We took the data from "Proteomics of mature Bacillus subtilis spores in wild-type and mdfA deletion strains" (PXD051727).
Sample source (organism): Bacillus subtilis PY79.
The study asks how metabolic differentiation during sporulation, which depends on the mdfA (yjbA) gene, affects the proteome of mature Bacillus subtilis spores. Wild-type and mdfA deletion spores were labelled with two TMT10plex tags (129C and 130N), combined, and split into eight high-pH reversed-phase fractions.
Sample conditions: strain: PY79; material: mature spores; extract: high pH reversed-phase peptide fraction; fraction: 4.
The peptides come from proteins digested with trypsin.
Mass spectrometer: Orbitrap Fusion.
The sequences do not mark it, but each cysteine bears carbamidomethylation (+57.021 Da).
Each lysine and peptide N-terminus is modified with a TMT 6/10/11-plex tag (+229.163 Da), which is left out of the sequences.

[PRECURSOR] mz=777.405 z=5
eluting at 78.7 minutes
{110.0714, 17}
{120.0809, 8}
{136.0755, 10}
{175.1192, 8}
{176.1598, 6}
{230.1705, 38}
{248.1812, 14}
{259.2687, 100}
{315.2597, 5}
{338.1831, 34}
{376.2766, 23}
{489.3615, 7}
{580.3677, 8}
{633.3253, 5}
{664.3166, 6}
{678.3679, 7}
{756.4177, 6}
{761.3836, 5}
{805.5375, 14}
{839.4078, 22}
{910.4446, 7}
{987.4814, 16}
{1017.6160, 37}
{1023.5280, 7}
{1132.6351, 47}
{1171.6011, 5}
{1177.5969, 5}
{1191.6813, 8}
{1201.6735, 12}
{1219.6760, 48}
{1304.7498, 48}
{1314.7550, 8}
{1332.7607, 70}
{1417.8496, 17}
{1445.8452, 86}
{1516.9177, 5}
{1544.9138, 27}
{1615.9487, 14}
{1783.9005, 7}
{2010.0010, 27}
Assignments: y1 +R 175.1192, y2 +Y 338.1831, y7 839.4078, y8 +A 910.4446, y9 +I 1023.5280, y13 1783.9005, y15 +PE 2010.0010, b3 +AFK 805.5375, b5 +PN[Deamidated] 1017.6160, b6 +D 1132.6351, b7 +S 1219.6760, b8 +I 1332.7607, b9 +L 1445.8452, b10 +V 1544.9138, b11 +A 1615.9487, b7-H2O 1201.6735, b8-H2O 1314.7550, a7 1191.6813, a9 1417.8496, a10 1516.9177, internal-CKD 633.3253, internal-QCKD 761.3836, internal-PEQCKD 987.4814, Imm-F 120.0809, Imm-Y 136.0755, cleaved tag 230.1705
Proposed sequence: AFKPN[Deamidated]DSILVAEQPEQCKDIAPFAADYR with an M+1 precursor
Match probability: 55%
Alternatives: AFKPN[Deamidated]DSILVAEQ[Deamidated]PEQCKDIAPFAADYR 30%
Taxon: Bacillus subtilis; Measured neutral mass: 3881.989 Da (M+1 peak)